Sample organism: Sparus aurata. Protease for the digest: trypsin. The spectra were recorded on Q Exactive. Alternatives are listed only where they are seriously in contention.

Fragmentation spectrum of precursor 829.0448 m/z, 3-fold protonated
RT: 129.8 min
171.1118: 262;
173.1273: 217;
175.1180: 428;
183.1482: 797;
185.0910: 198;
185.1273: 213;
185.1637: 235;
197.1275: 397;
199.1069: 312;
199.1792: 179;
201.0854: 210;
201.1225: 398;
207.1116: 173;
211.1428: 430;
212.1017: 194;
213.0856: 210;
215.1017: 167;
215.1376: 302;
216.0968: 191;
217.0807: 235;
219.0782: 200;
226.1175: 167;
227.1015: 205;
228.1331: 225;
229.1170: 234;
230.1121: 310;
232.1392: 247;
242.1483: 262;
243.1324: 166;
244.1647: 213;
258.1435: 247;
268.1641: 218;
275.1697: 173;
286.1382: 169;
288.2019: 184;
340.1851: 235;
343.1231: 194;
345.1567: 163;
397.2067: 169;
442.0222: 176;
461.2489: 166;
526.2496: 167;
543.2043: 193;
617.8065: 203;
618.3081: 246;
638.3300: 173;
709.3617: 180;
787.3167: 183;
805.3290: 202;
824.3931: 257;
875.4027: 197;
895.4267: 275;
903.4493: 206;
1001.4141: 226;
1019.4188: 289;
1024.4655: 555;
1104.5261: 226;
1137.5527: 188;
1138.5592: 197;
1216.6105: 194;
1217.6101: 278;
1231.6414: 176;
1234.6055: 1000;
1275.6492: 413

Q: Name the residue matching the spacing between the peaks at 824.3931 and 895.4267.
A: The gap amounts to 71.0336; the matching residue is alanine (A) at residue mass 71.0371.

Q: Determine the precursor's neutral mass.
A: 2484.113 Da, calculated as (m/z − 1.00728) × 3.

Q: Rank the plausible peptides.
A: QTSQDSSAVDMTPIEADFTWQK 0.99

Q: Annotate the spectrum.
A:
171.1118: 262 unknown;
173.1273: 217 unknown;
175.1180: 428 unknown;
183.1482: 797 unknown;
185.0910: 198 unknown;
185.1273: 213 unknown;
185.1637: 235 unknown;
197.1275: 397 unknown;
199.1069: 312 unknown;
199.1792: 179 unknown;
201.0854: 210 unknown;
201.1225: 398 unknown;
207.1116: 173 unknown;
211.1428: 430 unknown;
212.1017: 194 b2-18;
213.0856: 210 b2-17;
215.1017: 167 unknown;
215.1376: 302 unknown;
216.0968: 191 unknown;
217.0807: 235 unknown;
219.0782: 200 unknown;
226.1175: 167 unknown;
227.1015: 205 unknown;
228.1331: 225 unknown;
229.1170: 234 unknown;
230.1121: 310 b2;
232.1392: 247 unknown;
242.1483: 262 unknown;
243.1324: 166 unknown;
244.1647: 213 unknown;
258.1435: 247 y2-17;
268.1641: 218 unknown;
275.1697: 173 y2;
286.1382: 169 internal-AVD;
288.2019: 184 unknown;
340.1851: 235 internal-PIE;
343.1231: 194 unknown;
345.1567: 163 unknown;
397.2067: 169 unknown;
442.0222: 176 unknown;
461.2489: 166 y3;
526.2496: 167 internal-PIEAD;
543.2043: 193 b5-17;
617.8065: 203 y10(2+);
618.3081: 246 y10(2+) M+1;
638.3300: 173 unknown;
709.3617: 180 y5;
787.3167: 183 b8-18;
805.3290: 202 b8;
824.3931: 257 y6;
875.4027: 197 unknown;
895.4267: 275 y7;
903.4493: 206 unknown;
1001.4141: 226 b10-18;
1019.4188: 289 b10;
1024.4655: 555 y8;
1104.5261: 226 unknown;
1137.5527: 188 y9;
1138.5592: 197 y9 M+1;
1216.6105: 194 unknown;
1217.6101: 278 unknown;
1231.6414: 176 unknown;
1234.6055: 1000 y10;
1275.6492: 413 unknown

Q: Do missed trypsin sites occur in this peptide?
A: It has none.

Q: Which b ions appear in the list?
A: b2, b8 and b10.

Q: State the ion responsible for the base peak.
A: For m/z 1234.6055, the assignment is y10: the last 10 residues (PIEADFTWQK), charge 1+.

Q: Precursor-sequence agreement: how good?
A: Taking 829.0444 as the calculated m/z, the error equals +0.4 ppm.